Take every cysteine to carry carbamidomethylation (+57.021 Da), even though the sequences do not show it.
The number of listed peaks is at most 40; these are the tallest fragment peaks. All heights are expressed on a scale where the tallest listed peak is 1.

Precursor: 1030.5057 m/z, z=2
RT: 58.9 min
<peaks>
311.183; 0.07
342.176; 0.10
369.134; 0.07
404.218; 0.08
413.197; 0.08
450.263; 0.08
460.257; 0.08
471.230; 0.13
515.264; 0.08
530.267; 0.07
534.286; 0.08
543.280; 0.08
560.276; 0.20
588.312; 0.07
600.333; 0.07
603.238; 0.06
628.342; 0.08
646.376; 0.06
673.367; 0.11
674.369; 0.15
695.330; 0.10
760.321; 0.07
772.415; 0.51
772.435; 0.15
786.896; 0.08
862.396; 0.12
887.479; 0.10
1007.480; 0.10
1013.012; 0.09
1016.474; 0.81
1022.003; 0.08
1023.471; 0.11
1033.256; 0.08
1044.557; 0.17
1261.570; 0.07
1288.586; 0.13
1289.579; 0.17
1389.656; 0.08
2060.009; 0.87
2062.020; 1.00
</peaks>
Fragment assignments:
m/z 530.267: y4
m/z 862.396: y8
m/z 1016.474: y10
m/z 1288.586: y13
m/z 342.176: b4
m/z 560.276: b6
m/z 673.367: b7
m/z 772.435: b8
m/z 1044.557: b11
m/z 471.230: b5-H2O
m/z 1022.003: precursor-NH3^2
m/z 2060.009: precursor
m/z 460.257: internal-QFAL
m/z 1289.579: y13 13C
Peptide call: AAAQFALVNGTPGGTSSYGYK
Reliability: 90%
Mods: none | Chemical formula: C92H138N24O30 | Calculated monoisotopic mass: 2059.0011 Da | Precursor error: -2.0 ppm | Bond coverage: 7 of 20 | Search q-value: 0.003 | Protein: Starch-binding associating with outer membrane (SAMN05444388_101373, A0A1M5GES7) | Measured neutral mass: 2058.997 Da

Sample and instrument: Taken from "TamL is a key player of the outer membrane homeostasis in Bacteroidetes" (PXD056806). The material is from Flavobacterium johnsoniae. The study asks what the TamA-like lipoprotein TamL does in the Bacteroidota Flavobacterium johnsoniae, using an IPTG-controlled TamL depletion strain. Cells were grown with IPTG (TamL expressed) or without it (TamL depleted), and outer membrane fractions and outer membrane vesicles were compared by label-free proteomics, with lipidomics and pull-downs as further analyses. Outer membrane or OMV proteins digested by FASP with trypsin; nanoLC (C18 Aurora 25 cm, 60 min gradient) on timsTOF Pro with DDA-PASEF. Sample details: medium: CYE medium. The digestion used trypsin. MS instrument: timsTOF Pro.